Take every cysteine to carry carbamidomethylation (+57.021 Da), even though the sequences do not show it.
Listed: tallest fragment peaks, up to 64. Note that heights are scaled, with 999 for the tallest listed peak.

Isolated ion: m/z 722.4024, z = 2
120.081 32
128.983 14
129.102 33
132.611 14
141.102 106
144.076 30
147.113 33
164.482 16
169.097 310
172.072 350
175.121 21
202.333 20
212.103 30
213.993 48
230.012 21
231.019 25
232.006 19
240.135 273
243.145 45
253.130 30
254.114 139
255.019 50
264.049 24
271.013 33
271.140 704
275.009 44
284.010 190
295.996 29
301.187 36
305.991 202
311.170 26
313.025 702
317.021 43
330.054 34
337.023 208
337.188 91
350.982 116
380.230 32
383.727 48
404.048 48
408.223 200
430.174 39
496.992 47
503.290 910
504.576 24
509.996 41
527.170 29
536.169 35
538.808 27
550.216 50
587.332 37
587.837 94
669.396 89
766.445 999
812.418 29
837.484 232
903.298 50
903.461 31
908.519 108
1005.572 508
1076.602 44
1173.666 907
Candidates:
1) NGVPAPAAPPSALGPK (confidence 99%)
PTMs: none
Monoisotopic mass: 1442.7882 Da
Precursor error: +1.4 ppm
Protein match: CCR4-NOT transcription complex subunit 3 (CNOT3, O75175)
Measured neutral mass: 1442.790 Da
Marked peaks:
- 147.113: y1
- 301.187: y3
- 669.396: y7
- 766.445: y8
- 383.727: y8^2+
- 837.484: y9
- 908.519: y10
- 1005.572: y11
- 503.290: y11^2+
- 1076.602: y12
- 538.808: y12^2+
- 1173.666: y13
- 587.332: y13^2+
- 172.072: b2
- 271.140: b3
- 129.102: y1-H2O
- 253.130: b3-H2O
- 254.114: b3-NH3
- 144.076: a2
- 243.145: a3
- 141.102: int PA-CO
- 169.097: int PA
- 240.135: int APA
- 311.170: int APAA
- 337.188: int PAPA
- 408.223: int PAPAA

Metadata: The sample is from Homo sapiens. The spectra were recorded with HCD fragmentation.